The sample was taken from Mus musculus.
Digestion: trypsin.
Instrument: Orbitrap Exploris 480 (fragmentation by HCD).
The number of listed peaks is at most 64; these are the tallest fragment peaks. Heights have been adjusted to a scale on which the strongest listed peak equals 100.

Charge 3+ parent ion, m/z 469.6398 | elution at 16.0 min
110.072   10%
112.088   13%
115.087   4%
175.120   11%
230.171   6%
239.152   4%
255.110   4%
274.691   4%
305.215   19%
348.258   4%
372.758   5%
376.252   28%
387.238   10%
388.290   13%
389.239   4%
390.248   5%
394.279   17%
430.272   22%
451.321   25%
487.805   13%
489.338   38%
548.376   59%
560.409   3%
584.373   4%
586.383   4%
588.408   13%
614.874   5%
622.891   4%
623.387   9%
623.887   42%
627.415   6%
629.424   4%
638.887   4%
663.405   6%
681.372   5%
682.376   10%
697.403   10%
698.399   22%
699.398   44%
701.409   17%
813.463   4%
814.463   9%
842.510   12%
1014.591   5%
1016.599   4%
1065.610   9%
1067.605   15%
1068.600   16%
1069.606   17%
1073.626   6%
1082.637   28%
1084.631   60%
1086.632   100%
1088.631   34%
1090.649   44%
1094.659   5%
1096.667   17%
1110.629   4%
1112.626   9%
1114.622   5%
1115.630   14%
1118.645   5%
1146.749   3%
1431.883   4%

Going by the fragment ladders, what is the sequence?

The precursor appears at m/z 469.6398 with charge 3+; its neutral mass is 1405.898 Da.

y-ion ladder, read starting at the C-terminus, from H2O plus a proton (19.018):
y1 451.321: +432.303 = K(+304.21)
y2 548.376: +97.055 = P
y3 663.405: +115.029 = D
Taking the last y ion from MH+ leaves 743.50 = unidentified residues

The b ladder begins at 1.007 (a proton) and is read from the N-terminus:
b1 376.252: +375.245 = A with the terminal +304.21
b2 489.338: +113.086 = L/I
b3 588.408: +99.070 = V

b 588.408 plus y 663.405 differs from the neutral mass plus two protons by 156.10 = R

Matched to (tmtpro)-AIVRDPK(tmtpro), 1405.890 Da calc. The mass differences alone cannot distinguish L from I.

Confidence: near certain
Peak annotations: {"548.376": "y2", "489.338": "b2", "376.252": "b1", "451.321": "y1", "430.272": "b5²⁺", "305.215": "tag ion", "112.088": "immonium R-NH3", "588.408": "b3", "842.510": "b5-NH3", "663.405": "y3", "372.758": "b4²⁺", "274.691": "y2²⁺", "348.258": "a1", "560.409": "a3"}